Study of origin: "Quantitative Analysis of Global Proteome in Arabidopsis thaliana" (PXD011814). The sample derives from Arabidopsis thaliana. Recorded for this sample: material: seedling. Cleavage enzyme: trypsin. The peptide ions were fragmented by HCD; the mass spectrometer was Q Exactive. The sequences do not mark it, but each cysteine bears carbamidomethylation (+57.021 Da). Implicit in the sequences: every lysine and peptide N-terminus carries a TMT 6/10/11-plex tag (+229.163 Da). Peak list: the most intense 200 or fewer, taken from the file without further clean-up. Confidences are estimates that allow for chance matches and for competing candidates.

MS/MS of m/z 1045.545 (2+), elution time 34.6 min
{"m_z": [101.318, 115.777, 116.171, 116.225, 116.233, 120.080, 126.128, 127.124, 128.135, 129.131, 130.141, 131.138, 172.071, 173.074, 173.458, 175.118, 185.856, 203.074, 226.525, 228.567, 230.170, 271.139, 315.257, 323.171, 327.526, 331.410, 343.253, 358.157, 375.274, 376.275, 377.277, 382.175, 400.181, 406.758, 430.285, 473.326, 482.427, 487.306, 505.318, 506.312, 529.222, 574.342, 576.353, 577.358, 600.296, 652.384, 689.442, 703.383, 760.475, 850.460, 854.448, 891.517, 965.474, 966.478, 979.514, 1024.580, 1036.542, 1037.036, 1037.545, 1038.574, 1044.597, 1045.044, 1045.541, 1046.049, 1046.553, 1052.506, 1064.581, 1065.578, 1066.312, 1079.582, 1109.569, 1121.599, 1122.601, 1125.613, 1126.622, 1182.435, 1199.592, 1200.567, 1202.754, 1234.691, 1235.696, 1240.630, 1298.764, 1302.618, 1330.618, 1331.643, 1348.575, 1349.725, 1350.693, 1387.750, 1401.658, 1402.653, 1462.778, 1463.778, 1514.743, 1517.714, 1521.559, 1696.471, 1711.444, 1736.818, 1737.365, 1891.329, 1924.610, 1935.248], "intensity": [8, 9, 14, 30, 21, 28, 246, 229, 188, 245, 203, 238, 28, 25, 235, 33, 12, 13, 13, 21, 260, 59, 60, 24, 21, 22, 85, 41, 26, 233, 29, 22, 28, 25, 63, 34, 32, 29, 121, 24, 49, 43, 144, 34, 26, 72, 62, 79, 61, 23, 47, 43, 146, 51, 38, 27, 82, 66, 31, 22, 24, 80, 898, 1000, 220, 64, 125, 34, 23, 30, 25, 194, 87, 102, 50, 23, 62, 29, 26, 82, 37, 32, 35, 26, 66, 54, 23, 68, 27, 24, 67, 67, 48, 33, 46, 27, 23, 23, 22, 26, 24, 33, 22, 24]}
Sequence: LSGSEFDSFMAIAEK (firm, 99%)
Molecular formula: C88[13C]8H150N18[15N]2O29S | Cleavages seen: 14 of 14 | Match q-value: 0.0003 | Order taken from the database: none
Annotation: 120.08 = immonium F; 126.13 = reporter ion; 127.12 = reporter ion; 128.14 = reporter ion; 129.13 = reporter ion; 130.14 = reporter ion; 131.14 = reporter ion; 230.17 = cleaved tag; 315.26 = a1; 343.25 = b1; 376.28 = y1; 377.28 = y1 iso1; 430.29 = b2; 487.31 = b3; 505.32 = y2; 574.34 = b4; 576.35 = y3; 577.36 = y3 iso1; 689.44 = y4; 703.38 = b5; 760.48 = y5; 850.46 = b6; 891.52 = y6; 965.47 = b7; 966.48 = b7 iso1; 1036.54 = precursor-H2O++; 1037.04 = precursor-H2O++ iso1; 1037.55 = precursor-H2O++ iso2; 1038.57 = y7; 1045.54 = precursor++; 1046.05 = precursor++ iso1; 1046.55 = precursor++ iso2; 1052.51 = b8; 1125.61 = y8; 1126.62 = y8 iso1; 1199.59 = b9; 1240.63 = y9; 1302.62 = a10; 1330.62 = b10; 1401.66 = b11; 1402.65 = b11 iso1; 1514.74 = b12